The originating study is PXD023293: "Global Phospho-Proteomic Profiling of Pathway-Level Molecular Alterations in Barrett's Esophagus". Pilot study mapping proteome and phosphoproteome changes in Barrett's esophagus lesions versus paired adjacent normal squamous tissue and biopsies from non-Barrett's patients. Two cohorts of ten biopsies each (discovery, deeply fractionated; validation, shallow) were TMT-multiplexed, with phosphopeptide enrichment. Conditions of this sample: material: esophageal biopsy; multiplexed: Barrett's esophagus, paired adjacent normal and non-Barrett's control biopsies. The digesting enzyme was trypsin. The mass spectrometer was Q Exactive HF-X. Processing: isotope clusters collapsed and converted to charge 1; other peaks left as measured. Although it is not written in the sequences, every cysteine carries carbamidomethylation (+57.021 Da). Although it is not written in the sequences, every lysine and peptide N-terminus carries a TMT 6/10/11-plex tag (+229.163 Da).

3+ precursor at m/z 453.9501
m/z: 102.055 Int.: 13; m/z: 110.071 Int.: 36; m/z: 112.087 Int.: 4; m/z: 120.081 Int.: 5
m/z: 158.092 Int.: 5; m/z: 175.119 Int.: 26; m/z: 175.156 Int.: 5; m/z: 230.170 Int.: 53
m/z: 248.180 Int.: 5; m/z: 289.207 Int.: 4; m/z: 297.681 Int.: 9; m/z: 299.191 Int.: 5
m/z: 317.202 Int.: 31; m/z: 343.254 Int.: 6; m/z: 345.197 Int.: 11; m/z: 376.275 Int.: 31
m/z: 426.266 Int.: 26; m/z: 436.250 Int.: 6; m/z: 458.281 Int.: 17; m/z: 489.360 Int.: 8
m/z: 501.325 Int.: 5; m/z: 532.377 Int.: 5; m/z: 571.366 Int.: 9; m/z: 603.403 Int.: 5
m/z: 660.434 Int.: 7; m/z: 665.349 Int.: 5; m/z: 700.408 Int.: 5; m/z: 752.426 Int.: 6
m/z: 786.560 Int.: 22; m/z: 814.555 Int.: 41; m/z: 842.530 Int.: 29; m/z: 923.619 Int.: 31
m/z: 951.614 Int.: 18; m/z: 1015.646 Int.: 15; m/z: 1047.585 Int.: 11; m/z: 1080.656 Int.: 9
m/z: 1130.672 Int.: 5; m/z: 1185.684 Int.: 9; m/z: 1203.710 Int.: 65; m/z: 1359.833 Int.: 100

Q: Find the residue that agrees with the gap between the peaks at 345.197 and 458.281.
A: Subtraction gives 113.084, which matches the residue mass of leucine or isoleucine (L/I) (113.084).

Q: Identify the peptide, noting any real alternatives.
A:
* DLLEQKR | 95%

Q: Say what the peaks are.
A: 102.06 = immonium E | 112.09 = immonium R-NH3 | 158.09 = y1-NH3 | 175.12 = y1 | 230.17 = intact tag | 317.20 = a1 | 345.20 = b1 | 458.28 = b2 | 532.38 = y2 | 571.37 = b3 | 660.43 = y3 | 700.41 = b4 | 1015.65 = y6 | 1359.83 = p

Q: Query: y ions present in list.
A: y1, y2, y3 and y6.

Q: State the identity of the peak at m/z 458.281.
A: m/z 458.281 is identified as b2, representing the first 2 residues (DL), charge 1+.

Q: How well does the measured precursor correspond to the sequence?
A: The calculated m/z is 453.9502, so the error is -0.2 ppm.